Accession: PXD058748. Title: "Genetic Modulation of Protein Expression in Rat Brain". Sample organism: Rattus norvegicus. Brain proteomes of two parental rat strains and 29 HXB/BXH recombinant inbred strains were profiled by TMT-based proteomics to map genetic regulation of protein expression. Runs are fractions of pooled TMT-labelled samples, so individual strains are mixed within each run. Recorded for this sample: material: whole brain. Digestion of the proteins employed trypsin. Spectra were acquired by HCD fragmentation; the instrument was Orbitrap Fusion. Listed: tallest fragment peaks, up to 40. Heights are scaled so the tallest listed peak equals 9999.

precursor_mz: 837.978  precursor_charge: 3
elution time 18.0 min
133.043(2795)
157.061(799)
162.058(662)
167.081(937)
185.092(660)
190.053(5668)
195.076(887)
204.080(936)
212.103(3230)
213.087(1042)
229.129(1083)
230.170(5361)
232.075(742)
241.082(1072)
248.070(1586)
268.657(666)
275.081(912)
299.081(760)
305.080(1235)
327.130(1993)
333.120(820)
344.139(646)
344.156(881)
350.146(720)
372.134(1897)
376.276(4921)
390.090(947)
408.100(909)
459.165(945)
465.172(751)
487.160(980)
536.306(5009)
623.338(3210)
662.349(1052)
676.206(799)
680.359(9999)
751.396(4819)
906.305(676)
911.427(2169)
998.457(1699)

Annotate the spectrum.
{"C(cam) immonium": 133.04, "a1": 162.06, "internal DP-CO": 185.09, "b1": 190.05, "internal C[Carbamidomethyl]A-CO": 204.08, "internal PN": 212.10, "internal DP": 213.09, "tag ion": 230.17, "internal C[Carbamidomethyl]A": 232.08, "b2-CH4SO": 241.08, "internal C[Carbamidomethyl]S": 248.07, "y2++": 268.66, "internal NC[Carbamidomethyl]": 275.08, "b2": 305.08, "internal DPN": 327.13, "internal C[Carbamidomethyl]AT": 333.12, "internal PNC[Carbamidomethyl]": 372.13, "y1": 376.28, "internal C[Carbamidomethyl]SC[Carbamidomethyl]-H2O": 390.09, "internal C[Carbamidomethyl]SC[Carbamidomethyl]": 408.10, "internal PNC[Carbamidomethyl]S": 459.17, "internal DPNC[Carbamidomethyl]": 487.16, "y2": 536.31, "y3": 623.34, "y4-H2O": 662.35, "b5": 676.21, "y4": 680.36, "y5": 751.40, "y6": 911.43, "y7": 998.46}

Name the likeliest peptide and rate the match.
[Acetyl]-M[Oxidation]DPNC[Carbamidomethyl]SC[Carbamidomethyl]ATDGSC[Carbamidomethyl]SC[Carbamidomethyl]AGSC[Carbamidomethyl]K[TMT6plex]
Probability: 99%

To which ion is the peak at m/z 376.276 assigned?
The peak at m/z 376.276 comes from y1, that is, the last residue (K), charge 1+.

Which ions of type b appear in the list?
b1, b2 and b5.

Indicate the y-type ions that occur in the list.
y1, y2, y3, y4, y5, y6 and y7.

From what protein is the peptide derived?
Metallothionein-2 (Mt2, P04355), residues 1 to 20 (shared; other genes: 1).